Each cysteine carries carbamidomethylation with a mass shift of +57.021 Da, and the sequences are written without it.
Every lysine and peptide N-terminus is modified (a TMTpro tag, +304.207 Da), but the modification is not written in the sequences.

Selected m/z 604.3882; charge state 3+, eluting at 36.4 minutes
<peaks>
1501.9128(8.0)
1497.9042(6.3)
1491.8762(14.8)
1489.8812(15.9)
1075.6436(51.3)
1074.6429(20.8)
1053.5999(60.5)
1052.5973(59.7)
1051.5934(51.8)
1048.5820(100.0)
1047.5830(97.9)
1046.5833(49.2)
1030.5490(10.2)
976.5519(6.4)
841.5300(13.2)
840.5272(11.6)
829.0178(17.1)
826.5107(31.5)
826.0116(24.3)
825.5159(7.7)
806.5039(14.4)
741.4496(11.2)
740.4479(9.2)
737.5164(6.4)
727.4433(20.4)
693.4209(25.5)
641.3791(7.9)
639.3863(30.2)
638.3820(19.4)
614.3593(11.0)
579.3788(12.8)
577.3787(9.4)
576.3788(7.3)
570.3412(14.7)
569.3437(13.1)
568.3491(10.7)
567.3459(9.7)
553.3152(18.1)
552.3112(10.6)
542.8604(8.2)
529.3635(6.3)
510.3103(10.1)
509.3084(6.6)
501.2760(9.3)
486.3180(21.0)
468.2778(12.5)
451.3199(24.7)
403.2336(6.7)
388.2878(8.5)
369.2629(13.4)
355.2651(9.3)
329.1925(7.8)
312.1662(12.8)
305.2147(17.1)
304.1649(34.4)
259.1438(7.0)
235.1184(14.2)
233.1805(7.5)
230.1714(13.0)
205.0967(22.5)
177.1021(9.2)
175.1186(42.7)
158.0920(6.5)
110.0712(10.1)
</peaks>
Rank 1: KPHIIIATPGR
Probability: 0.99
Modifications: only the fixed ones; Molecular formula: C71[13C]14H145N19[15N]4O19; Calculated monoisotopic mass: 1810.1438 Da; Share of listed intensity explained: 17%; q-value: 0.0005; Protein match: Probable ATP-dependent RNA helicase DDX47 (DDX47, Q9H0S4); Precursor neutral mass: 1810.143 Da; Order not fixed by the main ion series: P2-H3, A7-T8, P9-G10
Annotation: 175.1186 = y1, 329.1925 = y3, 501.2760 = y5, 614.3593 = y6, 727.4433 = y7, 840.5272 = y8, 1074.6429 = y10, 737.5164 = b1, 369.2629 = b1^2, 486.3180 = b3^2, 542.8604 = b4^2, 158.0920 = y1-NH3, 312.1662 = y3-NH3, 110.0712 = Imm-H, 305.2147 = cleaved tag

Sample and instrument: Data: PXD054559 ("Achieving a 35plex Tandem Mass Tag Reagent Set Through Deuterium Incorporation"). The sample material stems from Homo sapiens. Peptides were produced with trypsin as the protease. Which fragmentation method? HCD.